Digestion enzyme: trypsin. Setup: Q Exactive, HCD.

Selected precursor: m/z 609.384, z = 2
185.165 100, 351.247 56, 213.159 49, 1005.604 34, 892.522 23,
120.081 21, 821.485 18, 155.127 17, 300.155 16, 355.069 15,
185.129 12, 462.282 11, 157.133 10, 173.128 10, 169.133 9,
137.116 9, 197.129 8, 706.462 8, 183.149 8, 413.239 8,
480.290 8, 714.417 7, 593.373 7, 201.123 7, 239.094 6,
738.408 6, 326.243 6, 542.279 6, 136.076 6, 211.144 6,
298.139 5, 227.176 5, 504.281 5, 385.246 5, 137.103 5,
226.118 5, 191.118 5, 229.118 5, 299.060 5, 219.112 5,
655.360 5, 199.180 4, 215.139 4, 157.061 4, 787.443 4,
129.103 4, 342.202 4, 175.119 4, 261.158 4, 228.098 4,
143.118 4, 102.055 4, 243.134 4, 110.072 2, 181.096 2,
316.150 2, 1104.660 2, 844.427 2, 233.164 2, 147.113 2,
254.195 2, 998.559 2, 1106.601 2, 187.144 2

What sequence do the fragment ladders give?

For the precursor at m/z 609.384 in charge state 2+, the neutral mass is 1216.753 Da.

For the y series, read from the C-terminus and start from water plus a proton (19.018):
y1 155.127: +136.109 = K(+8.01)
y2 254.195: +99.068 = V
y3 351.247: +97.052 = P
y4 480.290: +129.043 = E
y5 593.373: +113.083 = L/I
y6 706.462: +113.089 = L/I
y7 821.485: +115.023 = D
y8 892.522: +71.037 = A
y9 1005.604: +113.082 = L/I
From the final y ion to the full peptide (MH+): 212.16 = perhaps L/I + V (order unknown)

b series, N-terminal end first, starting from the mass of a proton (1.007):
b2 213.159: +212.152 = perhaps L/I + V (order unknown)
b3 326.243: +113.084 = L/I

Putting the steps together: [212.152 Da]LADLLEPVK[+8.0142]. This is not a full sequence. Leu and Ile weigh the same, so both are written L.

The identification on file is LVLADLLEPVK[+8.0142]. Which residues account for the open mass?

LV weighs 212.152, for the gap of 212.152.
Whole peptide: calculated 1216.752 Da, measured 1216.753.

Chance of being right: 99%
Peak labels: y1 = 155.127, y2 = 254.195, y3 = 351.247, y4 = 480.290, y5 = 593.373, y6 = 706.462, y7 = 821.485, y8 = 892.522, y9 = 1005.604, b2 = 213.159, b3 = 326.243, y1-H2O = 137.116, y4-H2O = 462.282, a2 = 185.165, internal-LA-CO = 157.133, internal-PV-CO = 169.133, internal-LA = 185.129, internal-PV = 197.129, internal-LL-CO = 199.180, internal-DL-CO = 201.123, internal-LE-CO = 215.139, internal-LL = 227.176, internal-DL = 229.118, internal-LE = 243.134, internal-LAD = 300.155, internal-DLL = 342.202, internal-LADL = 413.239, Imm-E = 102.055